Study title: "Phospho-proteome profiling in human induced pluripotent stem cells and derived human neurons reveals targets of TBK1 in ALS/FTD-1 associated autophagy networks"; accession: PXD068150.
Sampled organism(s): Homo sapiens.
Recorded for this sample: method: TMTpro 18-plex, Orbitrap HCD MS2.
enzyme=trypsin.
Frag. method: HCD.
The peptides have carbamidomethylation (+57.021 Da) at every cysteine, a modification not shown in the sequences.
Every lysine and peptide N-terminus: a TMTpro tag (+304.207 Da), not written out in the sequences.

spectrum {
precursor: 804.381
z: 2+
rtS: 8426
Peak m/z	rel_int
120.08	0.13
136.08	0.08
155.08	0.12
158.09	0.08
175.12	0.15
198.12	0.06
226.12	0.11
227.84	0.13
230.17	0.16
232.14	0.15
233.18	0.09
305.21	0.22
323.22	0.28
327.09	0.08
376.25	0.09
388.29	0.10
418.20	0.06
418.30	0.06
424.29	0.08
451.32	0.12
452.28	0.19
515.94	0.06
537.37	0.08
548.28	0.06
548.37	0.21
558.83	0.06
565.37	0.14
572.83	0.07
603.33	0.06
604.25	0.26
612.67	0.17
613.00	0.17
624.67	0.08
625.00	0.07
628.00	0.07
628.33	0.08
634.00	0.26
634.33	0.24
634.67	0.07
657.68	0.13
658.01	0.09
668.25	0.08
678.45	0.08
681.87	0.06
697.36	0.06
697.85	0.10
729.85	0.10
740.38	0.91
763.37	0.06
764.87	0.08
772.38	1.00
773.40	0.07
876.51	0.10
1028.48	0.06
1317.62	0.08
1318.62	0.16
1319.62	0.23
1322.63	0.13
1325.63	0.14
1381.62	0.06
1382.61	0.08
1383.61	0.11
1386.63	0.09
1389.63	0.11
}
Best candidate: FILM(ox)DCM(ox)EGR (confidence 90%)
Explained intensity: 31% | Backbone bonds with an ion: 6 of 9 | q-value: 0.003 | Organism: Homo sapiens
Labelled peaks: y1 (175.12), y2 (232.14), y5 (668.25), b1 (452.28), b2 (565.37), b3 (678.45), y1-NH3 (158.09), y5-CH4SO (604.25), b5-CH4SO (876.51), a1 (424.29), a2 (537.37), precursor-CH4SO 2+ (772.38), imm. F (120.08), cleaved tag (305.21)